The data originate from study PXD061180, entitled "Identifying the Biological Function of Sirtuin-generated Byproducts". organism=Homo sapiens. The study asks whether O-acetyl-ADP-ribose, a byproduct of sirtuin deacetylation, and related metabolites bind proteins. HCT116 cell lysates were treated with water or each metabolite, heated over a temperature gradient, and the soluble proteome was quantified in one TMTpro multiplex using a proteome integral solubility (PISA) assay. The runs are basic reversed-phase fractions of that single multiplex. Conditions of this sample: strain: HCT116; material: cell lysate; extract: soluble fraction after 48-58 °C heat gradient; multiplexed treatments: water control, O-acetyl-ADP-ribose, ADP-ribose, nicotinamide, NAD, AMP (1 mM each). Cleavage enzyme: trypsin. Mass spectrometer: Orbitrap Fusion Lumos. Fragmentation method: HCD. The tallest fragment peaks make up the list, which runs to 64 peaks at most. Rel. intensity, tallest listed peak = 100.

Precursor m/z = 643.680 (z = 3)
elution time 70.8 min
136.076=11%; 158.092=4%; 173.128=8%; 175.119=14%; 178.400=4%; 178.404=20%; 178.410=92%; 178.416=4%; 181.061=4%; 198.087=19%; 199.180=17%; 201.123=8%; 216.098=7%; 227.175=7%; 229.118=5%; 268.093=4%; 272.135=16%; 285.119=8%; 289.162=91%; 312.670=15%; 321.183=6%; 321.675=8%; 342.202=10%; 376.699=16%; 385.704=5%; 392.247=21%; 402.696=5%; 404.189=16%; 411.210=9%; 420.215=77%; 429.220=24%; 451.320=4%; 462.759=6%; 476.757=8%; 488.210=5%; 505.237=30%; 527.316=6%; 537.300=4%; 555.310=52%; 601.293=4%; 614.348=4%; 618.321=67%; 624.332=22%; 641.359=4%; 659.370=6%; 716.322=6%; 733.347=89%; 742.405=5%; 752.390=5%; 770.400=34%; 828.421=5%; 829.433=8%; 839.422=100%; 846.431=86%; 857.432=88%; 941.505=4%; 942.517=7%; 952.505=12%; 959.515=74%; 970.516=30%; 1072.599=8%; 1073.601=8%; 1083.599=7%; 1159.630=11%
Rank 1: [TMTpro]-SYSQSILLDLTDNR [99%]
Bond coverage: 12 of 13; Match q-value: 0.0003; Protein: CD109 antigen (CD109, Q6YHK3); Location: 859-872; Protein's organism: Homo sapiens; Observed mass: 1928.018 Da
Assignments:
- y(1), 175.119
- y(2), 289.162
- y(3), 404.189
- y(4), 505.237
- y(5), 618.321
- y(6), 733.347
- y(7), 846.431
- y(8), 959.515
- y(9), 1072.599
- y(10), 1159.630
- b(1), 392.247
- b(2), 555.310
- b(4), 770.400
- b(5), 857.432
- b(6), 970.516
- b(7), 1083.599
- y(1)-17, 158.092
- y(2)-17, 272.135
- y(4)-17, 488.210
- y(5)-17, 601.293
- y(6)-17, 716.322
- y(7)-18, 828.421
- y(8)-18, 941.505
- b(2)-18, 537.300
- b(3)-18, 624.332
- b(4)-18, 752.390
- b(5)-18, 839.422
- b(6)-18, 952.505
- a(2), 527.316
- a(3), 614.348
- a(4), 742.405
- a(5), 829.433
- a(6), 942.517
- int. SI-28, 173.128
- int. SQ-18, 198.087
- int. IL-28, 199.180
- int. SI, 201.123
- int. SQ, 216.098
- int. IL, 227.175
- int. LD, 229.118
- int. LLD, 342.202
- immonium Y, 136.076
- y(9) isotope, 1073.601